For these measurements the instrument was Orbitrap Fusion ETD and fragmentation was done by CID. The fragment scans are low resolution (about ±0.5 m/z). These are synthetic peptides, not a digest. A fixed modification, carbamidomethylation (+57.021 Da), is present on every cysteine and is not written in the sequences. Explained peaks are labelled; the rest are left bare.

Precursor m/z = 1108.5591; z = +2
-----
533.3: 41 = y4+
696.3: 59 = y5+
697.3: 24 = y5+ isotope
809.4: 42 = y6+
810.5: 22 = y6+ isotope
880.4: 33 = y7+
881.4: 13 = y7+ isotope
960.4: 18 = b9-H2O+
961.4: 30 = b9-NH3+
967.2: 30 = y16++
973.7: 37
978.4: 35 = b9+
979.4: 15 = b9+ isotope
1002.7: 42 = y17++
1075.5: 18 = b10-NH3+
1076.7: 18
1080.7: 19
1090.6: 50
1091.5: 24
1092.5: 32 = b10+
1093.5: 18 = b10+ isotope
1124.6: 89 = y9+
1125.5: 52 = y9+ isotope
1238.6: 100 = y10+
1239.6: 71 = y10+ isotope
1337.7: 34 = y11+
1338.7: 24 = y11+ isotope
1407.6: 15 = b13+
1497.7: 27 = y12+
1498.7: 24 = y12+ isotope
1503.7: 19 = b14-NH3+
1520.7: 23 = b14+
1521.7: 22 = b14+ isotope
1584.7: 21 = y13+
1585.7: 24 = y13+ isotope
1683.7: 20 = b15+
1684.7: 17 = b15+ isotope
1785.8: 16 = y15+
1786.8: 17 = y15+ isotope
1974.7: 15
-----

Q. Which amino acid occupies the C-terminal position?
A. Lysine [K].

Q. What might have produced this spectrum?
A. VLAFSNSCVNPFALYWLSK (confidence 90%)

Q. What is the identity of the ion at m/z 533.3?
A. Identity of m/z 533.3: y4+ - the last 4 residues (WLSK), charge 1+.